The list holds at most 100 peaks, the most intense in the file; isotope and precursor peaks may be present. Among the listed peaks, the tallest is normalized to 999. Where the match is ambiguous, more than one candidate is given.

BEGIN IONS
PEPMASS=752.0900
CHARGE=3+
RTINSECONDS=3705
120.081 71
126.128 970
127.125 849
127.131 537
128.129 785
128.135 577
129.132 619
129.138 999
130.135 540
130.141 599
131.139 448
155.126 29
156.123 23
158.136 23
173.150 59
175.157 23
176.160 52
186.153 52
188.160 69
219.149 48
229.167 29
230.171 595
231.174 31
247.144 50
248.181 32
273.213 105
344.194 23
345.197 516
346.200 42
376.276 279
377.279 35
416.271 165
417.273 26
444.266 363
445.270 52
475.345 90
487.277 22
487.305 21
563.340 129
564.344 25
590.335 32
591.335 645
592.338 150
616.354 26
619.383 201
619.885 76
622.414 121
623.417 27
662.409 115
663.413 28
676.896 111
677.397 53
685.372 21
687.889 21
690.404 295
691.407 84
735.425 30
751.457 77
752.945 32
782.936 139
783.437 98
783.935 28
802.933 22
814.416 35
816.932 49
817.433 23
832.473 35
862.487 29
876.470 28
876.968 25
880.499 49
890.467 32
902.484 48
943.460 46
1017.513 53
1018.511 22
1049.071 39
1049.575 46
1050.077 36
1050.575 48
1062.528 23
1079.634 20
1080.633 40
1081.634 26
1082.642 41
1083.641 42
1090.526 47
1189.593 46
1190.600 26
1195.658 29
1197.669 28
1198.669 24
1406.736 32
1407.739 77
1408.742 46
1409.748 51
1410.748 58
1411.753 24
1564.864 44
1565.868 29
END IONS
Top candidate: (+229.16)-DVFVPDDK(+229.16)EEFVK(+229.16)
Confidence: fairly confident
PTMs: a TMT 6/10/11-plex tag on the N-terminus, a TMT 6/10/11-plex tag on K8 and a TMT 6/10/11-plex tag on K13
Molecular formula: C96[13C]12H167N18[15N]3O30
Theoretical neutral mass: 2253.2501 Da
Intensity explained: 88%
Species: Mus musculus
Order taken from the database: P5-D6
Assigned peaks: 376.276 -> y1+ | 475.345 -> y2+ | 622.414 -> y3+ | 880.499 -> y5+ | 619.383 -> y6++ | 676.896 -> y7++ | 1564.864 -> y9+ | 782.936 -> y9++ | 832.473 -> y10++ | 345.197 -> b1+ | 444.266 -> b2+ | 591.335 -> b3+ | 690.404 -> b4+ | 902.484 -> b6+ | 1017.513 -> b7+ | 687.889 -> b8++ | 816.932 -> b10++ | 890.467 -> b11++ | 862.487 -> y5-H2O+ | 416.271 -> a2+ | 563.340 -> a3+ | 662.409 -> a4+ | 219.149 -> int VF-CO | 247.144 -> int VF | 616.354 -> int K(+229.16)EE | 685.372 -> int PDDK(+229.16) | 814.416 -> int PDDK(+229.16)E | 943.460 -> int PDDK(+229.16)EE | 120.081 -> immonium F | 230.171 -> intact tag | 126.128 -> reporter ion | 127.125 -> reporter ion | 127.131 -> reporter ion | 128.129 -> reporter ion | 128.135 -> reporter ion | 129.132 -> reporter ion | 129.138 -> reporter ion | 130.135 -> reporter ion | 130.141 -> reporter ion | 131.139 -> reporter ion | 231.174 -> intact tag M+1 | 346.200 -> b1+ M+1 | 377.279 -> y1+ M+1 | 417.273 -> a2+ M+1 | 445.270 -> b2+ M+1 | 564.344 -> a3+ M+1 | 592.338 -> b3+ M+1 | 619.885 -> y6++ M+1 | 623.417 -> y3+ M+1 | 663.413 -> a4+ M+1 | 677.397 -> y7++ M+1 | 691.407 -> b4+ M+1 | 783.437 -> y9++ M+1 | 783.935 -> y9++ M+2 | 817.433 -> b10++ M+1 | 1018.511 -> b7+ M+1 | 1565.868 -> y9+ M+1

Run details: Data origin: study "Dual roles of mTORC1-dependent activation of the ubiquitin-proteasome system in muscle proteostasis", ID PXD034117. Origin (species): Mus musculus. The sample: material: skeletal muscle. Proteolysis was carried out with trypsin. Data were collected on Q Exactive HF.